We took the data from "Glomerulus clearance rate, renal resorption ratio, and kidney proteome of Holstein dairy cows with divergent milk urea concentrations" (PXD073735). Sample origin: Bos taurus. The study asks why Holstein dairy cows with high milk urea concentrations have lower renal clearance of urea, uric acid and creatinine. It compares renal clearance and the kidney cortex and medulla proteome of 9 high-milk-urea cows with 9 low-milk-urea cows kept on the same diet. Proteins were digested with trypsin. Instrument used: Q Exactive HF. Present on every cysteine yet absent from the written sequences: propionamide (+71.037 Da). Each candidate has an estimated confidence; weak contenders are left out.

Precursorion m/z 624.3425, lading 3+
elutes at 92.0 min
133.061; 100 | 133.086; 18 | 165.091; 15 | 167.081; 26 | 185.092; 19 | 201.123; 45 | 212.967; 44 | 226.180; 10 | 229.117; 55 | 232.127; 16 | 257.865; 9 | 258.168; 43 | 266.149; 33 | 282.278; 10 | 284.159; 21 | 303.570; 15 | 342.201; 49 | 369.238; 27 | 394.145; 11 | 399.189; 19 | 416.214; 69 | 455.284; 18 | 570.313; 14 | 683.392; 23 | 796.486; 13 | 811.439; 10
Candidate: DLLLDLIADGLFGVPSVN (99%)
Modified residues: none; Calculated mass: 1870.0088 Da; Bonds covered: 9 of 17; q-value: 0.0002; From protein: Carboxylic ester hydrolase (BREH1, F6RL89); Location: 415-432; Taxon: Bos taurus; Measured neutral mass: 1870.006 Da; Cleavage: one end was not made by the enzyme; Order not shown by the fragments: D1-L2, A8-V14, P15-S16
Peak assignments:
133.061,y1
167.081,internal PS-H2O
185.092,internal PS
201.123,a2
229.117,b2
232.127,y2
266.149,internal VPS-H2O
284.159,internal VPS
342.201,b3
399.189,y4-NH3
416.214,y4
455.284,b4
570.313,b5
683.392,b6
796.486,b7